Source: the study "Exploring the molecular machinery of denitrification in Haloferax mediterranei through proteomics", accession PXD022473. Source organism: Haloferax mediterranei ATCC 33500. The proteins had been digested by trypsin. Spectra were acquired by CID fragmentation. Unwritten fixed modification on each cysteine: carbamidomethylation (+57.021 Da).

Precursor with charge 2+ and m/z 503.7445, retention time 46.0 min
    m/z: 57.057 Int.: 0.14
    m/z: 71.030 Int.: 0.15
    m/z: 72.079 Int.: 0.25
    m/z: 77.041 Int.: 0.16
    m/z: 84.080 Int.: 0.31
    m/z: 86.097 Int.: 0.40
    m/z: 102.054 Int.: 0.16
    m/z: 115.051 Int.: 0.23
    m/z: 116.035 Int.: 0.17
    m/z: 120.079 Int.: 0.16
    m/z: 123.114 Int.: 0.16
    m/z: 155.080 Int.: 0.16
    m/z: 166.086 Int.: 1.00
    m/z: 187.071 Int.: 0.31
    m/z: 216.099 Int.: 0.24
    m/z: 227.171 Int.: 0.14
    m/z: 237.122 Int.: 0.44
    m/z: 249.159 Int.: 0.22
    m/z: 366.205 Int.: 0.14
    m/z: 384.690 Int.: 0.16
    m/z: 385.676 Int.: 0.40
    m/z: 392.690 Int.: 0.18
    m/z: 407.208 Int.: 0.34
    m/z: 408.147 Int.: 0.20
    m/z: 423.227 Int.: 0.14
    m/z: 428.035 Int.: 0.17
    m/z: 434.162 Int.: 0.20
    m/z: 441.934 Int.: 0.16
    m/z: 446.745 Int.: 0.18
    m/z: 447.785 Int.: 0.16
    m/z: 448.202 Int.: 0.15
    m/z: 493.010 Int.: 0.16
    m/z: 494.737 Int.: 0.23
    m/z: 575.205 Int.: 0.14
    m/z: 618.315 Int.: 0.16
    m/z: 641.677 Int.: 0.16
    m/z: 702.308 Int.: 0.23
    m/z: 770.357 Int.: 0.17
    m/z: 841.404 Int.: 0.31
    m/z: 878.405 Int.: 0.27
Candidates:
* AGSAAHFQAF: very low
Observed mass: 1005.474 Da
Ion assignments: 120.079 F immonium, 166.086 y1, 216.099 b3, 237.122 y2, 385.676 b8^2, 494.737 precursor-H2O^2, 770.357 b8, 841.404 b9, 878.405 y8